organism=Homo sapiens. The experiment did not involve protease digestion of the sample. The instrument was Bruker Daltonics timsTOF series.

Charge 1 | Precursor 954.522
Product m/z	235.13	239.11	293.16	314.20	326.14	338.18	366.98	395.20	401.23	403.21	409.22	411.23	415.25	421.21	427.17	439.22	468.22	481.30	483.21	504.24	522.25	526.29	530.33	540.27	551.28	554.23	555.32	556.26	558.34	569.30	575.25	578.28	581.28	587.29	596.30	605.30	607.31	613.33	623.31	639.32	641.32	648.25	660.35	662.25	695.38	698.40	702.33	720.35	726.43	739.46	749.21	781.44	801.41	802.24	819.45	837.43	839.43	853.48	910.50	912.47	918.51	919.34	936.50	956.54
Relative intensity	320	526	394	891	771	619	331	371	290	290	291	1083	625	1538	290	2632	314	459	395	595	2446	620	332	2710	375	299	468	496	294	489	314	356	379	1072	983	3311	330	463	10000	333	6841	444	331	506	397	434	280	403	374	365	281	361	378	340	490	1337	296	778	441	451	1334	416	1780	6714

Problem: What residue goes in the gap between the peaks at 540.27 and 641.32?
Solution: A gap of 101.05 fits threonine (T), residue mass 101.05.

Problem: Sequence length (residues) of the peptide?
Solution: It contains 9 residues.

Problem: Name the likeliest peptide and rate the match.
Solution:
1) THSLTTPVV: 0.99

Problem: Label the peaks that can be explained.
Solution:
* 239.11 = b2
* 314.20 = y3
* 326.14 = b3
* 338.18 = internal HSL
* 403.21 = internal SLTT
* 411.23 = a4
* 415.25 = y4
* 421.21 = b4-H2O
* 439.22 = b4
* 522.25 = b5-H2O
* 540.27 = b5
* 613.33 = a6
* 623.31 = b6-H2O
* 641.32 = b6
* 698.40 = y7-H2O
* 720.35 = b7-H2O
* 819.45 = b8-H2O
* 837.43 = b8
* 853.48 = y8
* 936.50 = prec-H2O

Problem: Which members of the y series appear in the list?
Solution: y3, y4 and y8.

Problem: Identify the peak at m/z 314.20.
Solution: It is y3 at m/z 314.20: the last 3 residues (PVV), charge 1+.

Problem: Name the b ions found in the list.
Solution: b2, b3, b4, b5, b6 and b8.

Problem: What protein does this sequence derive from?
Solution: Myocyte-specific enhancer factor 2D (MEF2D, Q14814), residues 304 to 312.